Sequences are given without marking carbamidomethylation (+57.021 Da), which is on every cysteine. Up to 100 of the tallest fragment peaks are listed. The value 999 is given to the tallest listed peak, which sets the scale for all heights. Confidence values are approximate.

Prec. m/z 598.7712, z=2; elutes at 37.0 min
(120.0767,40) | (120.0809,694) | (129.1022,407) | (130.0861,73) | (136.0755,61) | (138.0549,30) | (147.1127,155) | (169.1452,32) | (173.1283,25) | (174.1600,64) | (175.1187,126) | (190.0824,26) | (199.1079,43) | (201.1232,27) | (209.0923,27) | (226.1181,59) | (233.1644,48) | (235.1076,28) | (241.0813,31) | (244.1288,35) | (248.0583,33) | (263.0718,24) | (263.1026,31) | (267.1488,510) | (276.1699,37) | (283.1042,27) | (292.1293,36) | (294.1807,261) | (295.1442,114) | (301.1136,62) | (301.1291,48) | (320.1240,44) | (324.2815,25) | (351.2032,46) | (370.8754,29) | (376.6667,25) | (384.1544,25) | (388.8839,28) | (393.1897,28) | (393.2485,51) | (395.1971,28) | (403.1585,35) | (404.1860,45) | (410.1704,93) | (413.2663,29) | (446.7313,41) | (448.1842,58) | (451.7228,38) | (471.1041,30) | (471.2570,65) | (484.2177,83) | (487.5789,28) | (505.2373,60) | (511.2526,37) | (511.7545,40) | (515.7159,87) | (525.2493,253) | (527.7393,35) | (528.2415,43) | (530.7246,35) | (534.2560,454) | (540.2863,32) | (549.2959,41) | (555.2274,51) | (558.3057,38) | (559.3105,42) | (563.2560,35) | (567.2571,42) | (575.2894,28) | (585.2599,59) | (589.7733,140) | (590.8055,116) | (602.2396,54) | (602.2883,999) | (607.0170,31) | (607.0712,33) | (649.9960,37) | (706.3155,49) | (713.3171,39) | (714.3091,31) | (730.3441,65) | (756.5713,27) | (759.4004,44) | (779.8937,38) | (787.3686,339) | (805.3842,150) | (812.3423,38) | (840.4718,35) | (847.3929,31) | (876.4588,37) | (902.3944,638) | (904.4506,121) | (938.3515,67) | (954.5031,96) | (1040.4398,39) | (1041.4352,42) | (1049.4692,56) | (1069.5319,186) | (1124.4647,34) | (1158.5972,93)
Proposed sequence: FFDGQPSNER
Reliability: very high
Precursor mass error: +1.7 ppm
Explained intensity: 44%
Bonds covered: 7 of 9
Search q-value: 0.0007
Precursor neutral mass: 1195.528 Da
Matched peaks:
y5: 602.2883
imm(F): 120.0809
y8: 902.3944
a2: 267.1488
y7: 787.3686
y1: 175.1187
b2: 295.1442
b3: 410.1704
y6: 730.3441
int. DGQ: 301.1136
y4: 505.2373
y5-17: 585.2599
int. QP: 226.1181
int. FDGQ: 448.1842
y9: 1049.4692
int. FDG: 320.1240
y6-17: 713.3171
int. FD: 263.1026
int. FD-28: 235.1076

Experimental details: Digestion: trypsin. The instrument used was Q Exactive HF.